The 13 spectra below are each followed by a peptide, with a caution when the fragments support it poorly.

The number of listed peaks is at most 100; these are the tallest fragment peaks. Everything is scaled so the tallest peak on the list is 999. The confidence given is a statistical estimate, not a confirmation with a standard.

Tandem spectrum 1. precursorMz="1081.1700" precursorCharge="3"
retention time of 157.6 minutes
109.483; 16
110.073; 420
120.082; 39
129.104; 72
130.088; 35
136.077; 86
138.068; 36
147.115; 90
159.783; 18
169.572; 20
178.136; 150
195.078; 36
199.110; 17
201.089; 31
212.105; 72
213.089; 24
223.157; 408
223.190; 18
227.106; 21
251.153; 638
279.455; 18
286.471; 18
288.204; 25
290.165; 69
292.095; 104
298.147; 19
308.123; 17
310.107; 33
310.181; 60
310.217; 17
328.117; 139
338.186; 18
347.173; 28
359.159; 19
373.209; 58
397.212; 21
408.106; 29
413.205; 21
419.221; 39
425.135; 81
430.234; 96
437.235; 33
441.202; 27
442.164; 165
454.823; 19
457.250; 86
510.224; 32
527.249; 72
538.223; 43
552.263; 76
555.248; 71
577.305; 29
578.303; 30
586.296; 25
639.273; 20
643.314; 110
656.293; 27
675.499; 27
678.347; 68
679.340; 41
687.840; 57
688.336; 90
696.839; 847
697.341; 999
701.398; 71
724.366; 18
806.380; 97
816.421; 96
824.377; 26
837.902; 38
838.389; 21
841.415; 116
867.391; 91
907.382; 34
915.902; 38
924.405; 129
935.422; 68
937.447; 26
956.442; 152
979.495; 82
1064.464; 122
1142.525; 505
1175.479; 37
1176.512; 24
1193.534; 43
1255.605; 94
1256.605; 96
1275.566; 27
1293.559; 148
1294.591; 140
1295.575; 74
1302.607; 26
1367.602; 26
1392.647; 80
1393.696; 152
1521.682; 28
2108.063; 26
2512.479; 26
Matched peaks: 147.115 -> y1 +K; 373.209 -> y3 +PE; 430.234 -> y4 +G; 577.305 -> y5 +F; 678.347 -> y6 +T; 841.415 -> y7 +Y; 956.442 -> y8 +D; 1142.525 -> y9 +W; 1255.605 -> y10 +L; 1392.647 -> y11 +H; 696.839 -> y11 2+; 129.104 -> y1-H2O; 130.088 -> y1-NH3; 413.205 -> y4-NH3; 824.377 -> y7-NH3; 687.840 -> y11-H2O 2+; 688.336 -> y11-NH3 2+; 437.235 -> int. HLW; 552.263 -> int. HLWD; 110.073 -> imm(H); 120.082 -> imm(F); 136.077 -> imm(Y); 697.341 -> y11 2+ M+1; 1256.605 -> y10 M+1
Shortlist:
  YPMENGIVRNWDDMKHLWDYTFGPEK [90%]

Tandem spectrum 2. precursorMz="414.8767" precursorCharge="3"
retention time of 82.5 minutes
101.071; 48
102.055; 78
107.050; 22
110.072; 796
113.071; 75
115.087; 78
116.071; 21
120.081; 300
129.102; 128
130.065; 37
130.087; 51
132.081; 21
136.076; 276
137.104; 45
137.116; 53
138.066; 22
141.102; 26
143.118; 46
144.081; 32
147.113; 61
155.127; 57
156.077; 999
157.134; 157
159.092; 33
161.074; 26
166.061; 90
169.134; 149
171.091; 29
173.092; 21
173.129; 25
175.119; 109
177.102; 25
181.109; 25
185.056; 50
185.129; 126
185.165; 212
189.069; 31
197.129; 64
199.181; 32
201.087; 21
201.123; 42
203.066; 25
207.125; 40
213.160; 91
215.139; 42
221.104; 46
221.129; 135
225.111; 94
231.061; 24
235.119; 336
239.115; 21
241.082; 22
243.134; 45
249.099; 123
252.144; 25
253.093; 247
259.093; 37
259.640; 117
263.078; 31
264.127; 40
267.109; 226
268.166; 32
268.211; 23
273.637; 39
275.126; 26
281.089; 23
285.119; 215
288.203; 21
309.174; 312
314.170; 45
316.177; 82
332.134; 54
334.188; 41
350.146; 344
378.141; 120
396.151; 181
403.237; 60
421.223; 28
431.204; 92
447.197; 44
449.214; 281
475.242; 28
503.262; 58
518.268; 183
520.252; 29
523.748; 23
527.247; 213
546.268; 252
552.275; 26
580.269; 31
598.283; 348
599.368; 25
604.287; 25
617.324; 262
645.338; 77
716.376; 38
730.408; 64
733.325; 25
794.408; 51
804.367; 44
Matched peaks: 156.077 -> y1 +H; 285.119 -> y2 +E; 527.247 -> y4 +LE; 264.127 -> y4 2+; 598.283 -> y5 +A; 794.408 -> y7 +PV; 523.748 -> y9 2+ +HD; 197.129 -> b2 +VP; 334.188 -> b3 +H; 449.214 -> b4 +D; 225.111 -> b4 2+; 546.268 -> b5 +P; 273.637 -> b5 2+; 645.338 -> b6 +V; 716.376 -> b7 +A; 138.066 -> y1-H2O; 267.109 -> y2-H2O; 396.151 -> y3-H2O; 580.269 -> y5-H2O; 316.177 -> b3-H2O; 431.204 -> b4-H2O; 314.170 -> b6-H2O 2+; 169.134 -> a2; 518.268 -> a5; 157.134 -> int. AL-CO; 185.129 -> int. AL; 207.125 -> int. PH-CO; 215.139 -> int. LE-CO; 235.119 -> int. PH; 241.082 -> int. EE-H2O; 243.134 -> int. LE; 253.093 -> int. HD; 259.093 -> int. EE; 268.166 -> int. PVA; 350.146 -> int. PHD; 447.197 -> int. PHDP; 102.055 -> imm(E); 110.072 -> imm(H)
Shortlist:
  VPHDPVALEEH [99%]
Likely also present: TFGMAEEYHR [z=3] - 175.119 -> y1; 475.242 -> y3; 604.287 -> y4; 733.325 -> y5; 804.367 -> y6

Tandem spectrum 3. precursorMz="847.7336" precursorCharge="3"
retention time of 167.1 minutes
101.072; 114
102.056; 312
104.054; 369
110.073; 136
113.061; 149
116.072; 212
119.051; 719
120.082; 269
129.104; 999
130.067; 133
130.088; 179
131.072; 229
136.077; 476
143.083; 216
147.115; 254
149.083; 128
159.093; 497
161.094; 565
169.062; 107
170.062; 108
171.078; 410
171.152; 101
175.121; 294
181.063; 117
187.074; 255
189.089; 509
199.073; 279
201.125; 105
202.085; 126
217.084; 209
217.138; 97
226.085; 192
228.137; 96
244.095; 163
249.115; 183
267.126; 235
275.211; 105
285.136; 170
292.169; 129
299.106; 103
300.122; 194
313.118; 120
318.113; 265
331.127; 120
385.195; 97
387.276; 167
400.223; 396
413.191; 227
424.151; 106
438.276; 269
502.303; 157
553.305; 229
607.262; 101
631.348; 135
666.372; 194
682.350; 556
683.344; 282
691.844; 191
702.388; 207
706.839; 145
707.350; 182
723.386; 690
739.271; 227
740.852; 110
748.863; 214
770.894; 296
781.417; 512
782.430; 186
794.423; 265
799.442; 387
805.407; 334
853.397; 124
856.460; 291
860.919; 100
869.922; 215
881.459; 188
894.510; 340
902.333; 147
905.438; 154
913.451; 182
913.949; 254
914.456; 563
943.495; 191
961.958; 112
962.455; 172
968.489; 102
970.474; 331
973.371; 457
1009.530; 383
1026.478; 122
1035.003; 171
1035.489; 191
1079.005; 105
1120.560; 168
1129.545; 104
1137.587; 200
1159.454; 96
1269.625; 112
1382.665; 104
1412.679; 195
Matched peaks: 147.115 -> y1 +K; 275.211 -> y2 +K; 438.276 -> y3 +Y; 553.305 -> y4 +D; 682.350 -> y5 +E; 781.417 -> y6 +V; 894.510 -> y7 +L; 1009.530 -> y8 +D; 1137.587 -> y9 +Q; 1382.665 -> y11 +NM; 691.844 -> y11 2+; 748.863 -> y12 2+ +N; 805.407 -> y13 2+ +L; 869.922 -> y14 2+ +E; 913.451 -> y15 2+ +S; 970.474 -> y16 2+ +N; 129.104 -> y1-H2O; 130.088 -> y1-NH3; 1120.560 -> y9-NH3; 860.919 -> y14-H2O 2+; 961.958 -> y16-NH3 2+; 102.056 -> a1; 313.118 -> int. NSE-H2O; 331.127 -> int. NSE; 101.072 -> imm(Q); 104.054 -> imm(M); 136.077 -> imm(Y); 913.949 -> y15 2+ M+1; 962.455 -> y16-NH3 2+ M+1
Shortlist:
  ERTSQNSELNNMQDLVEDYKK [90%]

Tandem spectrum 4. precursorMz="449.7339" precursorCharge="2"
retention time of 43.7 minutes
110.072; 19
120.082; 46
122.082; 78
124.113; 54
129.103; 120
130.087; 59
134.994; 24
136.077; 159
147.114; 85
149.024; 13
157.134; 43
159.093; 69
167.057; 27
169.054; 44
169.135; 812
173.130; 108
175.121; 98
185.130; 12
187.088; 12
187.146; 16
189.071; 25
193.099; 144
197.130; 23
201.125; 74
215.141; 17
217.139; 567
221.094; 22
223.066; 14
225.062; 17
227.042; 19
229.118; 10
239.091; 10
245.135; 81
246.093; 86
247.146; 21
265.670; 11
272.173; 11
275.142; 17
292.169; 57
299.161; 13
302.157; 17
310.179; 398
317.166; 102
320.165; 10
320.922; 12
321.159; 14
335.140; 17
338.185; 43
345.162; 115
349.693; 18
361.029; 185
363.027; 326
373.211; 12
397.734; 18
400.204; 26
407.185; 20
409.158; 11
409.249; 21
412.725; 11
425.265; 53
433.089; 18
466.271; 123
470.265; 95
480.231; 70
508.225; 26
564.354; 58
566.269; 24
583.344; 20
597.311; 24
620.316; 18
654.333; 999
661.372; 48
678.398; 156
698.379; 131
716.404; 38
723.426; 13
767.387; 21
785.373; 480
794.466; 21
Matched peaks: 147.114 -> y1 +K; 310.179 -> y2 +Y; 409.249 -> y3 +V; 466.271 -> y4 +G; 597.311 -> y5 +M; 299.161 -> y5 2+; 654.333 -> y6 +G; 785.373 -> y7 +M; 245.135 -> b2 +LM; 302.157 -> b3 +G; 129.103 -> y1-H2O; 130.087 -> y1-NH3; 292.169 -> y2-H2O; 217.139 -> a2; 189.071 -> int. MG; 246.093 -> int. GMG; 320.165 -> int. GVY; 345.162 -> int. GMGV; 136.077 -> imm(Y)
Shortlist:
  LMGMGVYK [99%]

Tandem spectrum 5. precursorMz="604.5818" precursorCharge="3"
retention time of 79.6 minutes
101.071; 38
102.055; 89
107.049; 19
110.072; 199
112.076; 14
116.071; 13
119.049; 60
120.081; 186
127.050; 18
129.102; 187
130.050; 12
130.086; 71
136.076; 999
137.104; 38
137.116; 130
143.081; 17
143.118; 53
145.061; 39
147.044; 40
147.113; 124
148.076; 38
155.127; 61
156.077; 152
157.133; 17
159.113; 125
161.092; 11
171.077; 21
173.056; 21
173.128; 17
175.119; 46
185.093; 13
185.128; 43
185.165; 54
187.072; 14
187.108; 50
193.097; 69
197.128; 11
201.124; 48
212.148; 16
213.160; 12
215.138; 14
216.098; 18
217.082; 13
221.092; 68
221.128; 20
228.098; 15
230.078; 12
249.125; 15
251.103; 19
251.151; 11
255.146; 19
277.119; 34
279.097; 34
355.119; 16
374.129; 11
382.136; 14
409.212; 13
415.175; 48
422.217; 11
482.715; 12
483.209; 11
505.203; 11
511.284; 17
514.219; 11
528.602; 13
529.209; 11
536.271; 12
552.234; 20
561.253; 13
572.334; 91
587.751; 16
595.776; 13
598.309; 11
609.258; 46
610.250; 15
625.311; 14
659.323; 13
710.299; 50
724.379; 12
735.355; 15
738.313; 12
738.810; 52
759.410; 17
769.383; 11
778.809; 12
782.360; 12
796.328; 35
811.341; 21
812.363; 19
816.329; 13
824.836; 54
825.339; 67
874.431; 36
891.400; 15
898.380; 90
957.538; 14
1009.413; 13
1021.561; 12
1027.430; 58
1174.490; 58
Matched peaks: 156.077 -> y1 +H; 255.146 -> y2 +V; 415.175 -> y3 +C(cam); 552.234 -> y4 +H; 609.258 -> y5 +G; 710.299 -> y6 +T; 811.341 -> y7 +T; 898.380 -> y8 +S; 1027.430 -> y9 +Q(deam); 514.219 -> y9 2+; 1174.490 -> y10 +F; 587.751 -> y10 2+; 738.810 -> y14 2+; 796.328 -> y15 2+ +D; 824.836 -> y16 2+ +G; 221.092 -> b2 +YG; 1009.413 -> y9-H2O; 505.203 -> y9-H2O 2+; 816.329 -> y16-NH3 2+; 193.097 -> a2; 127.050 -> int. GS-H2O; 145.061 -> int. GS; 173.056 -> int. GD; 217.082 -> int. Q(deam)S; 221.128 -> int. TF-CO; 230.078 -> int. GDG; 249.125 -> int. TF; 277.119 -> int. FQ(deam); 355.119 -> int. GHC(cam); 110.072 -> imm(H); 120.081 -> imm(F); 136.076 -> imm(Y); 825.339 -> y16 2+ M+1
Shortlist:
  YGDGGSTFQ(deam)STTGHC(cam)VH [99%]

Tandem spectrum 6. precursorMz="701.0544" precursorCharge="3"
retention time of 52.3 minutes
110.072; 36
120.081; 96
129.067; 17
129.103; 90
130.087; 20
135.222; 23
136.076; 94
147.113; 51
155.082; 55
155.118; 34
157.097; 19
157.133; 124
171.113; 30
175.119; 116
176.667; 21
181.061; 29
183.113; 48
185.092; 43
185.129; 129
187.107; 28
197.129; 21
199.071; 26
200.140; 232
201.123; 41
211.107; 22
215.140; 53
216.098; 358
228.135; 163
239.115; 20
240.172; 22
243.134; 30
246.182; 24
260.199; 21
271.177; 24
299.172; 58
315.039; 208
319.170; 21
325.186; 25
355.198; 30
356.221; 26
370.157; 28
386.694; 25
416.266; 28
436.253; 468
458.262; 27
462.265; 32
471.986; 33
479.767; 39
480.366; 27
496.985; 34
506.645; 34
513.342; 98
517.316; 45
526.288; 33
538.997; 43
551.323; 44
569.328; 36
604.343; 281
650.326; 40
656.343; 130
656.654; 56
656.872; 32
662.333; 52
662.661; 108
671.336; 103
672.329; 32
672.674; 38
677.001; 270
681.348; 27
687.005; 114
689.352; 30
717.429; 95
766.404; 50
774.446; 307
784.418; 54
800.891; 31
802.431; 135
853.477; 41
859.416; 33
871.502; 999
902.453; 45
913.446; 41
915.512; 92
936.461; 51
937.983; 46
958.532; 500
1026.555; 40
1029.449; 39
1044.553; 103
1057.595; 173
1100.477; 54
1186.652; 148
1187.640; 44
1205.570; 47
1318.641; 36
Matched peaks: 175.119 -> y1 +R; 416.266 -> y3 +LQ; 517.316 -> y4 +T; 604.343 -> y5 +S; 717.429 -> y6 +L; 774.446 -> y7 +G; 871.502 -> y8 +P; 436.253 -> y8 2+; 958.532 -> y9 +S; 479.767 -> y9 2+; 1057.595 -> y10 +V; 1186.652 -> y11 +E; 216.098 -> b2 +SQ; 689.352 -> b7; 802.431 -> b8 +L; 915.512 -> b9 +L; 1044.553 -> b10 +E; 853.477 -> y8-H2O; 199.071 -> b2-NH3; 671.336 -> b7-H2O; 672.329 -> b7-NH3; 784.418 -> b8-H2O; 1026.555 -> b10-H2O; 155.082 -> int. PG; 157.097 -> int. SP-CO; 171.113 -> int. LG; 183.113 -> int. LS-H2O; 185.092 -> int. SP; 187.107 -> int. VS; 197.129 -> int. TL-H2O; 201.123 -> int. LS; 215.140 -> int. TL; 243.134 -> int. LE; 299.172 -> int. QLG; 355.198 -> int. SPGL; 356.221 -> int. LLE; 569.328 -> int. PGLSTL
Shortlist:
  SQLGTTTLLEVSPGLSTLQR [99%]

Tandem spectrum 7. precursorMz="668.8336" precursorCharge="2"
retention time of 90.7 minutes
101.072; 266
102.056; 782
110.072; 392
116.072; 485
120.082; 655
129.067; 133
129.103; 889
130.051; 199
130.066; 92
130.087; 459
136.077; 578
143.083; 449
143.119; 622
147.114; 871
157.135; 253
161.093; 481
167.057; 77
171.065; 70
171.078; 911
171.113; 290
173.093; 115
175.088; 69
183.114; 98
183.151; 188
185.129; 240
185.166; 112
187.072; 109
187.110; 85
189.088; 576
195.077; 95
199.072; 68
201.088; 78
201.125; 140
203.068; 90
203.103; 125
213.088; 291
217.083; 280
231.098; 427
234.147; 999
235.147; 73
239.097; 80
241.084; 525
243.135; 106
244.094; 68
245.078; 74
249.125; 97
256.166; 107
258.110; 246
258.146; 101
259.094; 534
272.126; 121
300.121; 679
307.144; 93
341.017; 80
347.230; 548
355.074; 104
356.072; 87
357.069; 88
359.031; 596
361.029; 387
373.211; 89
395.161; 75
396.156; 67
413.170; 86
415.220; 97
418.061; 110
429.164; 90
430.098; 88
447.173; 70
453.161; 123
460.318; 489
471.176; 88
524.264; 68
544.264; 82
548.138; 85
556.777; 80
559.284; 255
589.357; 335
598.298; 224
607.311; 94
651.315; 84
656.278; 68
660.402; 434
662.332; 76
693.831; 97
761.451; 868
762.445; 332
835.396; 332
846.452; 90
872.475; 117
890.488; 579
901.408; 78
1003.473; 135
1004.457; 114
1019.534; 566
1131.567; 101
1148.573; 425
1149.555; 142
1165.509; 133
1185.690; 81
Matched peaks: 147.114 -> y1 +K; 234.147 -> y2 +S; 347.230 -> y3 +L; 460.318 -> y4 +L; 589.357 -> y5 +E; 660.402 -> y6 +A; 761.451 -> y7 +T; 890.488 -> y8 +E; 1019.534 -> y9 +E; 1148.573 -> y10 +E; 189.088 -> b2 +ST; 447.173 -> b4 +EE; 129.103 -> y1-H2O; 130.087 -> y1-NH3; 872.475 -> y8-H2O; 1131.567 -> y10-NH3; 171.078 -> b2-H2O; 300.121 -> b3-H2O; 429.164 -> b4-H2O; 161.093 -> a2; 415.220 -> int. TAEL; 102.056 -> imm(E)
Shortlist:
  STEEETAELLSK [99%]

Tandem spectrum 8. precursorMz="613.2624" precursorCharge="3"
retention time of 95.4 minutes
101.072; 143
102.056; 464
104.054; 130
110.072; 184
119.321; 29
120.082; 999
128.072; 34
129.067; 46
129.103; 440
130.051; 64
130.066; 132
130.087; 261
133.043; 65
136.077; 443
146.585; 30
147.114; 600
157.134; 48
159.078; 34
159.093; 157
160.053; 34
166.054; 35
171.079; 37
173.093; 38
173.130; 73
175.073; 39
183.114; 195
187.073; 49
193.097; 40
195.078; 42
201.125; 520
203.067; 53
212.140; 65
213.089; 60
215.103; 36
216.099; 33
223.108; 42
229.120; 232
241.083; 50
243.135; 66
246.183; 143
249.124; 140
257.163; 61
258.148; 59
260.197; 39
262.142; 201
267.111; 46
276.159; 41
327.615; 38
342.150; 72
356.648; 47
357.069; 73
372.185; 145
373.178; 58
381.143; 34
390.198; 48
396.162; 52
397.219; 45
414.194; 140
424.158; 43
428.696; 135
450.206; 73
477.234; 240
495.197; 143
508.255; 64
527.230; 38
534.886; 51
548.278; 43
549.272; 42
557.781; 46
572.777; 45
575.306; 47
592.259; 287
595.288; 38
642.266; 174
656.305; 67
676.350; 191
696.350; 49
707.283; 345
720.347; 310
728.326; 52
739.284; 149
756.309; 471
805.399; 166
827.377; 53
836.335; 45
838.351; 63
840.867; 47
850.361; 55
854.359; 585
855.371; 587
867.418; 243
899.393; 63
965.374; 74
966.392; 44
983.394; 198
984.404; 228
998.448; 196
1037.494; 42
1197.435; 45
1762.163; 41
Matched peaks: 147.114 -> y1 +K; 262.142 -> y2 +D; 390.198 -> y3 +Q; 477.234 -> y4 +S; 592.259 -> y5 +D; 707.283 -> y6 +D; 854.359 -> y7 +F; 983.394 -> y8 +E; 424.158 -> b4; 495.197 -> b5 +A; 642.266 -> b6 +F; 756.309 -> b7 +N; 855.371 -> b8 +V; 984.404 -> b9 +E; 129.103 -> y1-H2O; 130.087 -> y1-NH3; 372.185 -> y3-H2O; 373.178 -> y3-NH3; 836.335 -> y7-H2O; 965.374 -> y8-H2O; 739.284 -> b7-NH3; 838.351 -> b8-NH3; 966.392 -> b9-H2O; 396.162 -> a4; 827.377 -> a8; 175.073 -> int. DS-CO; 201.125 -> int. VE-CO; 203.067 -> int. DS; 216.099 -> int. SQ; 229.120 -> int. VE; 101.072 -> imm(Q); 102.056 -> imm(E); 110.072 -> imm(H); 120.082 -> imm(F)
Shortlist:
  NN(deam)GHAFNVEFDDSQDK [70%]
  N(deam)NGHAFNVEFDDSQDK [25%]

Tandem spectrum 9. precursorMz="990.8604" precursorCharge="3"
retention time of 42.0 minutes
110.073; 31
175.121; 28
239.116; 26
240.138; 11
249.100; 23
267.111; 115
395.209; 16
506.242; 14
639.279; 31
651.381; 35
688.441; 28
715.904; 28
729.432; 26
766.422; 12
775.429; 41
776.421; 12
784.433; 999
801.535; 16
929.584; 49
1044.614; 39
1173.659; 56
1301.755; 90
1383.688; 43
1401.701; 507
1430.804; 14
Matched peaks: 175.121 -> y1 +R; 688.441 -> y6; 801.535 -> y7 +I; 929.584 -> y9 +GA; 1044.614 -> y10 +D; 1173.659 -> y11 +E; 1301.755 -> y12 +K; 651.381 -> y12 2+; 1430.804 -> y13 +E; 715.904 -> y13 2+; 784.433 -> y14 2+ +H; 775.429 -> y14-H2O 2+; 239.116 -> int. HE-CO; 249.100 -> int. HE-H2O; 267.111 -> int. HE; 395.209 -> int. KHE; 110.073 -> imm(H)
Shortlist:
  LSEVGDTQVVVFKHEKEDGAISTIVLR at M+1 [60%]
  LSEVGDTQ(deam)VVVFKHEKEDGAISTIVLR [30%]

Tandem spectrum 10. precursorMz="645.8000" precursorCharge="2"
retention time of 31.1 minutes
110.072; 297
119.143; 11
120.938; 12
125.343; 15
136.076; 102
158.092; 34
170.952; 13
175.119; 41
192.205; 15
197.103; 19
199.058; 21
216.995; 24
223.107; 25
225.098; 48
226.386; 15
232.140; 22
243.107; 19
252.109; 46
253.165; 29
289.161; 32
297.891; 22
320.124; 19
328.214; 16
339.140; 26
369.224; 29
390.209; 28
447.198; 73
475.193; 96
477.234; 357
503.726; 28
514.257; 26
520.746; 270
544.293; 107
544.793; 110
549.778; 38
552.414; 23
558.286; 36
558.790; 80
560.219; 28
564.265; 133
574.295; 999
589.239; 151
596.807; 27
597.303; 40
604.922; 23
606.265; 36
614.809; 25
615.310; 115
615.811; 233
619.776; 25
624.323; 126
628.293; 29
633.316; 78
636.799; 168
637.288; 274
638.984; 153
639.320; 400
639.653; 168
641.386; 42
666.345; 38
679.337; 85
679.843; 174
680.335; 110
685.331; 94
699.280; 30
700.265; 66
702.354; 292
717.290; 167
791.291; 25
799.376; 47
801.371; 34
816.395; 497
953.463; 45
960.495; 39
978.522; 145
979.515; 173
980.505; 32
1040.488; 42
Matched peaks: 175.119 -> y1 +R; 232.140 -> y2 +G; 289.161 -> y3 +G; 390.209 -> y4 +T; 574.295 -> y6 +PS; 702.354 -> y7 +Q; 816.395 -> y8 +N; 953.463 -> y9 +H; 1040.488 -> y10 +S; 520.746 -> y10 2+; 564.265 -> y11 2+ +S; 475.193 -> b4; 589.239 -> b5 +N; 717.290 -> b6 +Q; 158.092 -> y1-NH3; 685.331 -> y7-NH3; 799.376 -> y8-NH3; 320.124 -> b3-H2O; 699.280 -> b6-H2O; 700.265 -> b6-NH3; 223.107 -> a2; 447.198 -> a4; 637.288 -> precursor-NH3 2+; 197.103 -> int. SH-CO; 225.098 -> int. SH; 243.107 -> int. NQ; 252.109 -> int. HN; 339.140 -> int. SHN; 110.072 -> imm(H); 136.076 -> imm(Y)
Shortlist:
  YSSHNQPSTGGR [99%]

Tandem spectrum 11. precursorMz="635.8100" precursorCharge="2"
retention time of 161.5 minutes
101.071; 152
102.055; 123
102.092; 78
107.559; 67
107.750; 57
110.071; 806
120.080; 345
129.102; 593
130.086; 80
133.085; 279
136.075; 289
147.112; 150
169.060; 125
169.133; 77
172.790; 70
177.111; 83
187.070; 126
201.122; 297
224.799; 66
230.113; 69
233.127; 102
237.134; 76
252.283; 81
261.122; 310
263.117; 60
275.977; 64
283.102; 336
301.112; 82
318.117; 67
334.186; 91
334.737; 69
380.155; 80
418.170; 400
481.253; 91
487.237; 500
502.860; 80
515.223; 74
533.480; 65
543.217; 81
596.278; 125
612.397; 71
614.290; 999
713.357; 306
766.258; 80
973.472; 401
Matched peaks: 147.112 -> y1 +K; 129.102 -> y1-H2O; 130.086 -> y1-NH3; 136.075 -> imm(Y)
Shortlist:
  C(cam)YYAVVPDRK [60%]

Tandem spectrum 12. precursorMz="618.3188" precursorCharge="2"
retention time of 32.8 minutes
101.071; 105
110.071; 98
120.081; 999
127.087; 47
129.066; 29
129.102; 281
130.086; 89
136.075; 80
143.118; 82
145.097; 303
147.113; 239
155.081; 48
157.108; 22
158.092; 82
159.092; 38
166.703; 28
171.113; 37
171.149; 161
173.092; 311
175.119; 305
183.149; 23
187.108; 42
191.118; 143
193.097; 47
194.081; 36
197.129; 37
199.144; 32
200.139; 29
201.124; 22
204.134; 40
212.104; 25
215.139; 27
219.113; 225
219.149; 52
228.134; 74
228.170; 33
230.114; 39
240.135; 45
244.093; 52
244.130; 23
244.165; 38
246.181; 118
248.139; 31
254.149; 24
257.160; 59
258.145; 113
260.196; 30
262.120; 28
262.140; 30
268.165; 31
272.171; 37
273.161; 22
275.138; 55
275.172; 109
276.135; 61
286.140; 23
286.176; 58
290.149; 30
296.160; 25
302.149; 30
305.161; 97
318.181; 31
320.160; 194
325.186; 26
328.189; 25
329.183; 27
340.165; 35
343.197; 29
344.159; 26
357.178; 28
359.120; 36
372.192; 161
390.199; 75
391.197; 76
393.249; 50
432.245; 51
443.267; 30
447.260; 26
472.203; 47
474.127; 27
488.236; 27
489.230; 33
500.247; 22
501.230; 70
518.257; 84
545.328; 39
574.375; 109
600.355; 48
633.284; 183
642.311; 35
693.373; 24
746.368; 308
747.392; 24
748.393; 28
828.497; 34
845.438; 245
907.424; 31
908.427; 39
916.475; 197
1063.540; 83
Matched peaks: 147.113 -> y1 +K; 275.172 -> y2 +Q; 390.199 -> y3 +D; 518.257 -> y4 +Q; 633.284 -> y5 +D; 746.368 -> y6 +L; 845.438 -> y7 +V; 916.475 -> y8 +A; 1063.540 -> y9 +F; 173.092 -> b2 +TA; 320.160 -> b3 +F; 391.197 -> b4 +A; 129.102 -> y1-H2O; 130.086 -> y1-NH3; 257.160 -> y2-H2O; 258.145 -> y2-NH3; 372.192 -> y3-H2O; 500.247 -> y4-H2O; 501.230 -> y4-NH3; 155.081 -> b2-H2O; 302.149 -> b3-H2O; 145.097 -> a2; 143.118 -> int. AV-CO; 171.113 -> int. AV; 191.118 -> int. AF-CO; 219.113 -> int. AF; 244.093 -> int. DQ; 290.149 -> int. AFA; 318.181 -> int. FAV; 328.189 -> int. VLD; 357.178 -> int. LDQ; 359.120 -> int. DQD; 472.203 -> int. LDQD; 101.071 -> imm(Q); 120.081 -> imm(F)
Shortlist:
  TAFAVLDQDQK [99%]

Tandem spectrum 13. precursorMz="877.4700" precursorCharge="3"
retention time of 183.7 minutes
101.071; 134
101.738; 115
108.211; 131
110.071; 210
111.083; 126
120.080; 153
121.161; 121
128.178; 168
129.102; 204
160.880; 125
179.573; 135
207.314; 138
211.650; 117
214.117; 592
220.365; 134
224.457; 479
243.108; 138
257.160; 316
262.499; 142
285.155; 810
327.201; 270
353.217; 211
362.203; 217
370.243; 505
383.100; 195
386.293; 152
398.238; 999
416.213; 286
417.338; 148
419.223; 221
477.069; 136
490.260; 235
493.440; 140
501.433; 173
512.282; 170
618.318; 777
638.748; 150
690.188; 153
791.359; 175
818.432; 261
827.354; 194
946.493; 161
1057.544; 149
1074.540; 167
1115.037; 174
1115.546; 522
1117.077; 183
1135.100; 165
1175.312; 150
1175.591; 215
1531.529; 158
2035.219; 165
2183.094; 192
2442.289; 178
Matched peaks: 362.203 -> y3 +SQK; 419.223 -> y4 +G; 490.260 -> y5 +A; 618.318 -> y7 +GA; 818.432 -> y9 +SI; 946.493 -> y10 +Q; 1074.540 -> y11 +Q; 1175.591 -> y12 +T; 214.117 -> b3 +AAA; 285.155 -> b4 +A; 398.238 -> b5 +L; 129.102 -> y1-H2O; 257.160 -> y2-H2O; 370.243 -> a5; 327.201 -> int. AAAL; 353.217 -> int. AALP; 101.071 -> imm(Q)
Shortlist:
  AAAALPTLYNQNLLTQQSIGAAGSQK at M+1 [85%]

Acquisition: The sample was taken from Homo sapiens. Note that fragmentation was by HCD.